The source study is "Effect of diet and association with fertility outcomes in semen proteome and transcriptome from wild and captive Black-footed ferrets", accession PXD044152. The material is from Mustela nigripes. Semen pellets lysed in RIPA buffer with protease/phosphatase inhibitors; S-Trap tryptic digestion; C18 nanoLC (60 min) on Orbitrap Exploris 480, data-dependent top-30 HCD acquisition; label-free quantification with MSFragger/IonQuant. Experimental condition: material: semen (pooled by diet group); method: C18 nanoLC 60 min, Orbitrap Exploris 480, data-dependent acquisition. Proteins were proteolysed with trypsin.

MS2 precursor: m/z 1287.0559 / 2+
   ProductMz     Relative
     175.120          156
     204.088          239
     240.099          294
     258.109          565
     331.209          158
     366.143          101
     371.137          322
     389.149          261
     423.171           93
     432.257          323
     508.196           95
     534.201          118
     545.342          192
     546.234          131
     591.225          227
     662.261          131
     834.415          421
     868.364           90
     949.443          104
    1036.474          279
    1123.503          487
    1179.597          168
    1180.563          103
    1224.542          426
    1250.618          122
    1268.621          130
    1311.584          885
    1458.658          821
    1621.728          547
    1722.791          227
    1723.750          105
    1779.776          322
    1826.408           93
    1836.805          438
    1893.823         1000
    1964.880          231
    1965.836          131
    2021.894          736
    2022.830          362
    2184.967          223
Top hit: EQMYGAGGGTYFSTSSDC[Carbamidomethyl]EITGVR (0.99)
Modified residues: carbamidomethylation on C18 | Chemical formula: C107H161N29O41S2 | Bonds covered: 19 of 23 | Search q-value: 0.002 | Neutral mass: 2572.097 Da | Cleavage: one end was not made by the enzyme
Identified fragments: {"175.120": "y1", "331.209": "y3", "432.257": "y4", "545.342": "y5", "834.415": "y7", "949.443": "y8", "1036.474": "y9", "1123.503": "y10", "1224.542": "y11", "1311.584": "y12", "1458.658": "y13", "1621.728": "y14", "1779.776": "y16", "1836.805": "y17", "1893.823": "y18", "1964.880": "y19", "2021.894": "y20", "2184.967": "y21", "258.109": "b2", "389.149": "b3", "240.099": "b2-H2O", "371.137": "b3-H2O", "534.201": "b4-H2O", "591.225": "b5-H2O", "662.261": "b6-H2O", "423.171": "int(QMY)"}